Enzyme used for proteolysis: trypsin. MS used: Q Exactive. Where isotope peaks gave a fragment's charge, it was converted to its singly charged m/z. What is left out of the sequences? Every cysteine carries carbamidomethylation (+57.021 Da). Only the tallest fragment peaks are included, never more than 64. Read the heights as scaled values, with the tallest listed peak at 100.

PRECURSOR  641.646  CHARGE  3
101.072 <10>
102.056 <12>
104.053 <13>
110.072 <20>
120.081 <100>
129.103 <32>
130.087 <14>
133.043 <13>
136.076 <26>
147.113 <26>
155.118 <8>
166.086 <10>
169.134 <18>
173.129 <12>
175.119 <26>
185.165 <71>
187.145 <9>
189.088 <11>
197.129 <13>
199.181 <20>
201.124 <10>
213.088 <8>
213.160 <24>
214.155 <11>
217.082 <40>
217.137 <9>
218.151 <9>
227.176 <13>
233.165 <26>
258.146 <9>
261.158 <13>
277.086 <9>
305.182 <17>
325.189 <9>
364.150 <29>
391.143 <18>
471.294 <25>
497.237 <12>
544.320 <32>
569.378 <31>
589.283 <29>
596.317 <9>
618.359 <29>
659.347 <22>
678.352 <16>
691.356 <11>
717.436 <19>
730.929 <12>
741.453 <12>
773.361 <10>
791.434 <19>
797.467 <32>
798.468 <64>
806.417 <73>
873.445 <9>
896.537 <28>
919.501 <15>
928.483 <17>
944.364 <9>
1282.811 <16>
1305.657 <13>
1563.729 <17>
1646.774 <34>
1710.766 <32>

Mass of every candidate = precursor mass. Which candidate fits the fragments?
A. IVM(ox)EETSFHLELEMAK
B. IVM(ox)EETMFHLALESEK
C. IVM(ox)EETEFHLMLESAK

C, which is IVM(ox)EETEFHLMLESAK. How many b and y ions does each candidate match? 6 for A, 5 for B and 10 for C.

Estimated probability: 99%
Peak labels: Imm-F (120.081) | a2 (185.165) | y14-64 (1646.774) | y1-18 (129.103) | y14 (1710.766) | y1 (147.113) | b2 (213.160) | Imm-H (110.072) | y7 (791.434) | y3 (305.182) | y13 (1563.729) | y8 (928.483) | y6 (678.352) | y1-17 (130.087) | Imm-M (104.053) | y11 (1305.657) | Imm-E (102.056) | y13-18^2+ (773.361) | y2-17 (201.124) | y2 (218.151)